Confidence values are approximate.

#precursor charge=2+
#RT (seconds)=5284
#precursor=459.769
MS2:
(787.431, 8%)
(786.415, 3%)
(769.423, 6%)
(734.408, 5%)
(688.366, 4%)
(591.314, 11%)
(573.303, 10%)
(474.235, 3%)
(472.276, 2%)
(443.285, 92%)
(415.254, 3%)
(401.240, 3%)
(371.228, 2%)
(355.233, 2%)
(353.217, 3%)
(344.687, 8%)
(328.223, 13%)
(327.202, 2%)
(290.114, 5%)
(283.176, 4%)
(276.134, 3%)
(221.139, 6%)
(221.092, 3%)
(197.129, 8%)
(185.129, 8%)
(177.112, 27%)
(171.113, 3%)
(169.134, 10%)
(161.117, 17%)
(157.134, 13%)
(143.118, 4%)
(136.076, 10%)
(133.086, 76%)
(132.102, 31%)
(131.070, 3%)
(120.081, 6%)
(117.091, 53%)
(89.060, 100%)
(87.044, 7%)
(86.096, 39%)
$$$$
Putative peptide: ALYGSVPVL (confidence 99%)
Mods: none | Molecular formula: C44H71N9O12 | Calculated mass: 917.5222 Da | Protein: Neutral alpha-glucosidase AB (GANAB, Q14697) | Residues: 294-302 | Species: Homo sapiens | Neutral mass: 917.523 Da
Interpreted peaks:
ion	m/z
y1	132.102
y3	328.223
y7	734.408
b2	185.129
b6	591.314
b7	688.366
b8	787.431
b5-H2O	474.235
b6-H2O	573.303
b8-H2O	769.423
a2	157.134
immonium L/I	86.096
immonium Y	136.076

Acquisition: Material from Homo sapiens was analysed. The sample: run type: fraction series; strain: SK-N-MC expressing HLA-A*02:01; material: cells; health: Ewing sarcoma; treatment: interferon gamma; dose: 100 IU/mL; time: 24 h; extract: HLA class I peptides (bb7.2 immunoprecipitation); fraction: 5. Sample preparation did not include digestion with a protease. Fragmentation by HCD; spectra measured on Orbitrap Fusion.